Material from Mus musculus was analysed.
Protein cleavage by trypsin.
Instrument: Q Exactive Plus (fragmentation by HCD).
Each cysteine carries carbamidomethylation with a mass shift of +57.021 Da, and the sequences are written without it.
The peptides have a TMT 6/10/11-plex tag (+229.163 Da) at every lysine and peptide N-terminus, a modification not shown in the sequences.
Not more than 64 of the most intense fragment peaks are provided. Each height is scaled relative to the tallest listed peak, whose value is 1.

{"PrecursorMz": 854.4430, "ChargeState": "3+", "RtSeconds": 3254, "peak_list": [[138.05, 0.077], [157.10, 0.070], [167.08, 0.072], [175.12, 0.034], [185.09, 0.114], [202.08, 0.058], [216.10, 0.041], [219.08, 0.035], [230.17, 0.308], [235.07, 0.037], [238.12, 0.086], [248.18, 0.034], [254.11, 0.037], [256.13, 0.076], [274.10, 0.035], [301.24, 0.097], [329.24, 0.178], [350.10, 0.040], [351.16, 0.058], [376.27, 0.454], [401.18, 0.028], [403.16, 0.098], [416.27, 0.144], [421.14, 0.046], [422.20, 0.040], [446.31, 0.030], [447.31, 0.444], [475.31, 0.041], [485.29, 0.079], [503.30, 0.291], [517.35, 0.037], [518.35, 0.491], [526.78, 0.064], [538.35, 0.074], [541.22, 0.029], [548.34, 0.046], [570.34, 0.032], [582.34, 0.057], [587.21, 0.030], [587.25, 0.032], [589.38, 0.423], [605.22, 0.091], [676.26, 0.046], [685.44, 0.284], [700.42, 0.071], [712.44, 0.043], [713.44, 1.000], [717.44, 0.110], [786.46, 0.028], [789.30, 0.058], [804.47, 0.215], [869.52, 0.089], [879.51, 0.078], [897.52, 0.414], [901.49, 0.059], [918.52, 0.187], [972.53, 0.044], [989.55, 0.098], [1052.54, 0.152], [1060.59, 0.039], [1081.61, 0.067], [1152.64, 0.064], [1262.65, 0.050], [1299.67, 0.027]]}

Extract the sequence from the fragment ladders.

Precursor m/z = 854.4430, charge = 3+, neutral mass = 2560.307 Da.

y series from the C-terminal end, starting value H2O + H+ (19.018):
y1 376.27: +357.25 = K(+229.16)
y2 447.31: +71.04 = A
y3 518.35: +71.04 = A
y4 589.38: +71.03 = A
y5 717.44: +128.06 = Q
y6 804.47: +87.03 = S
y7 918.52: +114.05 = N
y8 989.55: +71.03 = A
y9 1060.59: +71.04 = A
y11 1262.65: +202.06 = a gap that may be A + M, or D + S (this step gives no order)
From the last y ion to the intact peptide (MH+): 1298.66 = residues left unassigned

b series, read from the N-terminus, beginning at a proton (1.007):
b1 329.24: +328.23 = V with the terminal +229.16
b2 416.27: +87.03 = S
b3 503.30: +87.03 = S
b5 713.44: +210.14 = a gap that may be L/I + P (this step gives no order)
b7 897.52: +184.08 = a gap that may be P + S (this step gives no order)
b9 1081.61: +184.09 = a gap that may be P + S (this step gives no order)
b10 1152.64: +71.03 = A
b11 1299.67: +147.03 = M(+15.99)

Combined: VSS(210.14 Da)(184.08 Da)(184.09 Da)AM(ox)(202.06 Da)AANSQAAAK. These steps give only the mass of each gap.

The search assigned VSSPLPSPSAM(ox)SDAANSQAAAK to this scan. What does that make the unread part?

PL accounts for the 210.14 gap (calc. 210.137).
PS accounts for the 184.08 gap (calc. 184.085).
PS accounts for the 184.09 gap (calc. 184.085).
SD accounts for the 202.06 gap (calc. 202.059).
Whole peptide: calculated 2560.321 Da, measured 2560.307.

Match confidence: 99%
Assignments:
713.44	b(5)
518.35	y(3)
376.27	y(1)
447.31	y(2)
589.38	y(4)
897.52	b(7)
230.17	cleaved tag
503.30	b(3)
685.44	a(5)
804.47	y(6)
918.52	y(7)
329.24	b(1)
416.27	b(2)
185.09	int SP
717.44	y(5)
989.55	y(8)
403.16	int PSAM(ox)
301.24	a(1)
605.22	int PSAM(ox)SD
869.52	a(7)
238.12	int PSA-H2O
485.29	b(3)-H2O
879.51	b(7)-H2O
256.13	int PSA
167.08	int SP-H2O
700.42	y(5)-NH3
157.10	int SP-CO
1081.61	b(9)
1152.64	b(10)
901.49	y(7)-NH3
202.08	int NS
582.34	b(4)-H2O
1262.65	y(11)
421.14	int AM(ox)SD
972.53	y(8)-NH3
475.31	a(3)
216.10	int SQ
350.10	int M(ox)SD
1060.59	y(9)
235.07	int M(ox)S
274.10	int SDA
219.08	int AM(ox)
587.25	int PSPSAM(ox)
786.46	y(6)-H2O
401.18	int ANSQ
1299.67	b(11)